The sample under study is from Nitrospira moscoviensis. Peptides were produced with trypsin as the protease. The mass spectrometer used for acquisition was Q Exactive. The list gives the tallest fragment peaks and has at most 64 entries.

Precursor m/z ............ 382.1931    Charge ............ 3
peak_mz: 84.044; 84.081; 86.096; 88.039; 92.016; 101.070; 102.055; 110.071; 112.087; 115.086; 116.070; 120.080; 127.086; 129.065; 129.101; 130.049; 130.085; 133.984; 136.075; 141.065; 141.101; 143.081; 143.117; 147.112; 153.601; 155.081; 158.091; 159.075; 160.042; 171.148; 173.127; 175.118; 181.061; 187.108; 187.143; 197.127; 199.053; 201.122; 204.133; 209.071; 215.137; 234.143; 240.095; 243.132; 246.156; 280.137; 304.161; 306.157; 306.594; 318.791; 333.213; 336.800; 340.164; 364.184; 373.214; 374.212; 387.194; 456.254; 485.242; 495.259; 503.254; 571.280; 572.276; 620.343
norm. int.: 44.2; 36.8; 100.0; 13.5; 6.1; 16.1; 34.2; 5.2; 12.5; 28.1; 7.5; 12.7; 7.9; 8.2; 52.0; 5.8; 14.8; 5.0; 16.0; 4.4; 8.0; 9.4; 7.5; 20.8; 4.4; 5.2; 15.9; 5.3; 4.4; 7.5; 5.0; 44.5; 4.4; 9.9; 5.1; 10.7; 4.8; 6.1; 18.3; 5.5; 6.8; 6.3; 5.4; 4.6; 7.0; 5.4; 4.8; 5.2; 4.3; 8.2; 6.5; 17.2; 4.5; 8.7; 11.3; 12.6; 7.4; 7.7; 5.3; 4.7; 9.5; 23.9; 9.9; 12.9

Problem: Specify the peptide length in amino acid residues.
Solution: Its length is 10 residues.

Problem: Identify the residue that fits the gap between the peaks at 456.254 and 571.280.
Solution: The residue matching the gap of 115.026 is aspartate (D), residue mass 115.027.

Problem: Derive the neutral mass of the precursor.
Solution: 1143.557 Da [(m/z − 1.00728) × 3].

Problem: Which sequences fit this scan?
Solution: RLADDAEQAR (secure, 99%)

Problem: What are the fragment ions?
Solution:
| m/z | ion |
|---|---|
| 84.044 | E-H2O immonium |
| 86.096 | L/I immonium |
| 88.039 | D immonium |
| 101.070 | Q immonium |
| 102.055 | E immonium |
| 112.087 | R-NH3 immonium |
| 127.086 | b2-NH3++ |
| 158.091 | y1-NH3+ |
| 175.118 | y1+ |
| 246.156 | y2+ |
| 374.212 | y3+ |
| 456.254 | b4+ |
| 485.242 | y4-H2O+ |
| 503.254 | y4+ |
| 571.280 | b5+ |